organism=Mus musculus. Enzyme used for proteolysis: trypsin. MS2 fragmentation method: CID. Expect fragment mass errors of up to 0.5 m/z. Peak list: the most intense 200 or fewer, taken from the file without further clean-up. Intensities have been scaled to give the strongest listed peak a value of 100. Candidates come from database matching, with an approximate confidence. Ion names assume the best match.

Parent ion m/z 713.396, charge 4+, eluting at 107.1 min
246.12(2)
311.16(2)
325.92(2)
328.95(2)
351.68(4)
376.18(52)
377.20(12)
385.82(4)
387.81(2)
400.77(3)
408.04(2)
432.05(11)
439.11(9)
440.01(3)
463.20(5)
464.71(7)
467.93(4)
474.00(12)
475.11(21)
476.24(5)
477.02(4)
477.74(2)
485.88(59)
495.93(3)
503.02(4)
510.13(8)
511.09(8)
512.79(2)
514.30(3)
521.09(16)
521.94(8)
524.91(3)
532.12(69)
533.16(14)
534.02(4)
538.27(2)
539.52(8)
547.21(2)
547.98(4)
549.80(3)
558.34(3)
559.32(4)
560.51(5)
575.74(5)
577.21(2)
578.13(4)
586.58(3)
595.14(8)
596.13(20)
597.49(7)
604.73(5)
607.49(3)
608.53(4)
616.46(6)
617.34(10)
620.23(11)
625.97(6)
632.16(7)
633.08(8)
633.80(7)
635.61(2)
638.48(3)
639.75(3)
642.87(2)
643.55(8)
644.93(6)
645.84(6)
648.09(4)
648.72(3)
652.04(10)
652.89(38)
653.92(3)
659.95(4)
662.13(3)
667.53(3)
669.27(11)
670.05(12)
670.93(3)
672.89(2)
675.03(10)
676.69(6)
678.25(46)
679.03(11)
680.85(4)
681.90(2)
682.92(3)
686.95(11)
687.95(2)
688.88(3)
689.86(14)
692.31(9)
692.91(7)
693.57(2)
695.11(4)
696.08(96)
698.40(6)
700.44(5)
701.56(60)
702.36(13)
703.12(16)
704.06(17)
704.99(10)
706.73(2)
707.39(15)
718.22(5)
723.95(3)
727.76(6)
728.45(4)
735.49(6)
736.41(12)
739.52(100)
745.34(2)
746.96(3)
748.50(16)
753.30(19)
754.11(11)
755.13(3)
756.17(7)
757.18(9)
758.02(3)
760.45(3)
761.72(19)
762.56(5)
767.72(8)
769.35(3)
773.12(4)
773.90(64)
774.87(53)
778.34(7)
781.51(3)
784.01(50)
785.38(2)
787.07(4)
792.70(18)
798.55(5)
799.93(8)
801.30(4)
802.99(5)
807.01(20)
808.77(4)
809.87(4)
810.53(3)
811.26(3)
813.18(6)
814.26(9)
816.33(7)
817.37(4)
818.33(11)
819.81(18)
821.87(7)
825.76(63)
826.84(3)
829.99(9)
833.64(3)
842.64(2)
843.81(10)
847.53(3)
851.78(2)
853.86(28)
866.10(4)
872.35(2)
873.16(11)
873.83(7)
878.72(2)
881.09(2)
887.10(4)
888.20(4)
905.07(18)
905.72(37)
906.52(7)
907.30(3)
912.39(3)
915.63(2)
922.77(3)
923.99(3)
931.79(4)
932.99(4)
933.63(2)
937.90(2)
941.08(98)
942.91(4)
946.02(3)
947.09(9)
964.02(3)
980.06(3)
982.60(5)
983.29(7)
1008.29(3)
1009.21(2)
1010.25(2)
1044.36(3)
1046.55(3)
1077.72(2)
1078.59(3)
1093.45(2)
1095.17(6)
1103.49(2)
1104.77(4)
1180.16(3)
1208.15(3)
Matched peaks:
- y1, 376.18
- y1 M+1, 377.20
- y2, 475.11
- y2 M+1, 476.24
- y7^2, 485.88
- y3, 532.12
- y3 M+1, 533.16
- y11^2, 678.25
- b11-H2O^2, 689.86
- b4, 707.39
- b12-H2O^2, 739.52
- b12^2, 748.50
- b13^2, 784.01
- b15^2, 905.72
- b16^2, 941.08
- b7, 1008.29
- b7 M+1, 1009.21
Top hit: (+229.16)-VYSQSTLSLSTVANEAPNNLGVK(+229.16)
Confidence: 0.99
Bonds covered: 9 of 22
Protein match: Calmodulin-regulated spectrin-associated protein 3 (Camsap3, Q80VC9)
Species: Mus musculus
Order taken from the database: V1-Q4, S5-L7, S8-V12, N14-E15, P17-L20